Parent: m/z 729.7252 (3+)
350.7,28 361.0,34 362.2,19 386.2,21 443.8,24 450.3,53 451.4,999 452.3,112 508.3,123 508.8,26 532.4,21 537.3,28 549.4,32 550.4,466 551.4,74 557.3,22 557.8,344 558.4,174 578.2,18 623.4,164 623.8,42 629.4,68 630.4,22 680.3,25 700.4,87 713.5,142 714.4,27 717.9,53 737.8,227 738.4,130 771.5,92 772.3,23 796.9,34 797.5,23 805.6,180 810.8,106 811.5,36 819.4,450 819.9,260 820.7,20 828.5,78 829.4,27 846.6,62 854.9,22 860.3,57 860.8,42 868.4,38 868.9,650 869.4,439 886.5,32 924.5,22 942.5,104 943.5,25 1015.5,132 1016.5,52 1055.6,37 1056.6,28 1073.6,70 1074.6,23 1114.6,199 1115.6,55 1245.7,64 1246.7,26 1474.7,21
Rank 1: (tmtpro)-GGPLAADEVMNDYVK(tmtpro)
Match confidence: high
Modifications: a TMTpro tag on the N-terminus and a TMTpro tag on K15; Molecular formula: C84[13C]14H157N19[15N]4O30S; Error: -0.0 ppm; Cleavages seen: 10 of 14; Species: Streptomyces formicae
Fragment matches:
350.7,28 [?] 361.0,34 [?] 362.2,19 [?] 386.2,21 [?] 443.8,24 [b7++] 450.3,53 [?] 451.4,999 [y1] 452.3,112 [y1 isotope] 508.3,123 [b8++] 508.8,26 [?] 532.4,21 [y2-H2O] 537.3,28 [y6++] 549.4,32 [?] 550.4,466 [y2] 551.4,74 [y2 isotope] 557.3,22 [?] 557.8,344 [b9++] 558.4,174 [?] 578.2,18 [?] 623.4,164 [b10++] 623.8,42 [?] 629.4,68 [b4] 630.4,22 [b4 isotope] 680.3,25 [b11++] 700.4,87 [?] 713.5,142 [y3] 714.4,27 [y3 isotope] 717.9,53 [?] 737.8,227 [b12++] 738.4,130 [?] 771.5,92 [b6] 772.3,23 [b6 isotope] 796.9,34 [?] 797.5,23 [?] 805.6,180 [?] 810.8,106 [?] 811.5,36 [y4-NH3] 819.4,450 [b13++] 819.9,260 [?] 820.7,20 [?] 828.5,78 [y4] 829.4,27 [y4 isotope] 846.6,62 [?] 854.9,22 [?] 860.3,57 [?] 860.8,42 [?] 868.4,38 [?] 868.9,650 [b14++] 869.4,439 [?] 886.5,32 [b7] 924.5,22 [y5-H2O] 942.5,104 [y5] 943.5,25 [y5 isotope] 1015.5,132 [b8] 1016.5,52 [b8 isotope] 1055.6,37 [y6-H2O] 1056.6,28 [?] 1073.6,70 [y6] 1074.6,23 [y6 isotope] 1114.6,199 [b9] 1115.6,55 [b9 isotope] 1245.7,64 [b10] 1246.7,26 [b10 isotope] 1474.7,21 [b12]

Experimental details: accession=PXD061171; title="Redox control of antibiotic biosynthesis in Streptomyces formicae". The material is from Streptomyces formicae. Sample details: material: whole-cell biomass; medium: SFM agar; time: 5 days growth. Digest: trypsin. Measured on Orbitrap Eclipse (CID). Fragment tolerance: 0.5 m/z.